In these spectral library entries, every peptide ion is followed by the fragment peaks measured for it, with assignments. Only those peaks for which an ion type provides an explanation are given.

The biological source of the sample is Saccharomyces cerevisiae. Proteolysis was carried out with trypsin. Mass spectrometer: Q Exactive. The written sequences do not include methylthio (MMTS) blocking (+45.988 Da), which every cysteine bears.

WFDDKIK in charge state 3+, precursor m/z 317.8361
84.081 62 Imm-K-NH3
86.097 33 Imm-L/I
88.040 17 Imm-D
120.081 100 Imm-F
129.102 74 y1-H2O
130.086 31 y1-NH3
147.112 54 y1
159.091 45 Imm-W
186.136 12 y3-NH3^2+
194.649 6 y3^2+
235.106 4 internal FD-CO
242.185 5 y2-H2O
243.157 3 y4-H2O^2+
243.649 5 y4-NH3^2+
244.129 9 internal DK
252.162 27 y4^2+
260.196 28 y2
263.101 3 internal FD
357.213 6 internal DKI
359.155 3 internal DDK
383.211 3 y6^2+
388.289 6 y3
472.238 5 internal DDKI
503.319 8 y4
600.332 3 y5-H2O
618.343 15 y5
How sure: almost certain, 99%